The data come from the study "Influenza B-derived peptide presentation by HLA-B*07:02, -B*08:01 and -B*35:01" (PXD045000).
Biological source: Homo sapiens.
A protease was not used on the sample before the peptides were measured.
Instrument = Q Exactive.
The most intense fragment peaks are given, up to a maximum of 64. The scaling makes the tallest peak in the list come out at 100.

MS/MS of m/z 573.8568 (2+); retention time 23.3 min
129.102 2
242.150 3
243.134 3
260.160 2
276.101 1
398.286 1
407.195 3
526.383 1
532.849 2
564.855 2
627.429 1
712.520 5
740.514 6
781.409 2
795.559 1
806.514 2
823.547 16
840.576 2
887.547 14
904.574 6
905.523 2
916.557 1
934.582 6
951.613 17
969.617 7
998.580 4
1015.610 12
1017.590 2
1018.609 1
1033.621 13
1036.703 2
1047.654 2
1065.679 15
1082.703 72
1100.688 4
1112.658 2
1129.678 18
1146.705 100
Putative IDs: {"KIRKTIM(ox)QL": 0.90}
PTMs: oxidation on M7; Calculated mass: 1145.6954 Da; Precursor mass error: +3.1 ppm; Intensity explained: 54%; Organism: Homo sapiens; Neutral mass: 1145.699 Da; Residues the ladder does not order: none
Peak identities:
260.160: y2
407.195: y3
905.523: y7
1018.609: y8
398.286: b3
526.383: b4
627.429: b5
740.514: b6
887.547: b7
1015.610: b8
242.150: y2-18
243.134: y2-17
823.547: b7-64
951.613: b8-64
998.580: b8-17
712.520: a6
564.855: precursor-18^2
1146.705: precursor